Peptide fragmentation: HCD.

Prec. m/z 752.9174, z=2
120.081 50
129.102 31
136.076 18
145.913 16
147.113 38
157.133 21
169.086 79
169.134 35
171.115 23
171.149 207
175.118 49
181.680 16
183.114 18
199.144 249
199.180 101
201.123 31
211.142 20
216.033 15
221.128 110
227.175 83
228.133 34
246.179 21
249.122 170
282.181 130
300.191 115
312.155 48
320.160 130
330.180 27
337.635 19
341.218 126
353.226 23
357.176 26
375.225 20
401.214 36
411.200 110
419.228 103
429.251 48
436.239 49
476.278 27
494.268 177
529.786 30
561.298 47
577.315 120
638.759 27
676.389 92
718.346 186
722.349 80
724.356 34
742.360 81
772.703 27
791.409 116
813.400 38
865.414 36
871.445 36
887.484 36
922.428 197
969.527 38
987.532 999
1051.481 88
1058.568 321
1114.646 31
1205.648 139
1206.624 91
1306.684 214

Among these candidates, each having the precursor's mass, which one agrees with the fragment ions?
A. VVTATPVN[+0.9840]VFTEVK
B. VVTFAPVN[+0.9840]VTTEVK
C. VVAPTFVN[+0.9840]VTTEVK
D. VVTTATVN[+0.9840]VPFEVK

B fits best.

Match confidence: 99%
Annotated peaks: 120.081 (Imm-F), 129.102 (y1-H2O), 147.113 (y1), 171.149 (a2), 199.144 (b2), 201.123 (internal-VT), 221.128 (internal-TF-CO), 246.179 (y2), 249.122 (internal-TF), 282.181 (b3-H2O), 300.191 (b3), 312.155 (internal-PVN[+0.9840]), 320.160 (internal-TFA), 375.225 (y3), 419.228 (internal-VTFA), 429.251 (b4-H2O), 476.278 (y4), 494.268 (y9^2), 529.786 (y10^2), 577.315 (y5), 676.389 (y6), 791.409 (y7), 969.527 (y9-H2O), 987.532 (y9), 1058.568 (y10), 1205.648 (y11), 1306.684 (y12)